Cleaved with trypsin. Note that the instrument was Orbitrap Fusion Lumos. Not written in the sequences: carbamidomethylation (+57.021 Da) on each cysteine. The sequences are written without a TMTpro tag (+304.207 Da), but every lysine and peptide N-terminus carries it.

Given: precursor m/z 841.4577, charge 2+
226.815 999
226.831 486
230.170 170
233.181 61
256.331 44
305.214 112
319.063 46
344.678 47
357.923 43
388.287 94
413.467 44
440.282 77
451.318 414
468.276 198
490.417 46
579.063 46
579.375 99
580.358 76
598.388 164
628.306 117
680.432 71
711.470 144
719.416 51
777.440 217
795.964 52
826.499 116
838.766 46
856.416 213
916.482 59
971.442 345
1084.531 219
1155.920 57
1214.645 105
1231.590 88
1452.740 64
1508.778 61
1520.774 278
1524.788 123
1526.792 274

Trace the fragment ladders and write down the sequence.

The neutral mass of the precursor (m/z 841.4577, 2+) is 1680.901 Da.

y fragments, read from the C-terminus, starting with one water and one proton (19.018):
y1 451.318: +432.300 = K(+304.21)
y2 598.388: +147.070 = F
y3 711.470: +113.082 = L/I
y4 826.499: +115.029 = D
y(n) 1214.645: +388.146 = residues left unassigned
Remainder from the last y ion to MH+: 467.26 = Y with the terminal +304.21

For the b series, read from the N-terminus and start from a proton (1.007):
b1 468.276: +467.269 = Y with the terminal +304.21
b2 628.306: +160.030 = C(+57.02)
b4 856.416: +228.110 = a gap (could be D + L/I, or E + V, or M + P, in either order)
b5 971.442: +115.026 = D
b6 1084.531: +113.089 = L/I
b7 1231.590: +147.059 = F
Taking water and the last b ion from MH+ leaves 432.31 = K(+304.21)

These steps get as far as YC[228.110 Da]DLFK, leaving the gaps open. Leu and Ile weigh the same, so both are written L.

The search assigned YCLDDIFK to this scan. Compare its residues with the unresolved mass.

- LD: calculated 228.111, observed 228.110
Its calculated mass is 1680.904 Da, and the precursor gives 1680.901.

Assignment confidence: 99%
Fragment matches: 451.32 = y1, 971.44 = b5, 1084.53 = b6, 856.42 = b4, 468.28 = b1, 598.39 = y2, 711.47 = y3, 628.31 = b2, 826.50 = y4, 305.21 = cleaved tag, 1214.65 = y7, 1231.59 = b7, 440.28 = a1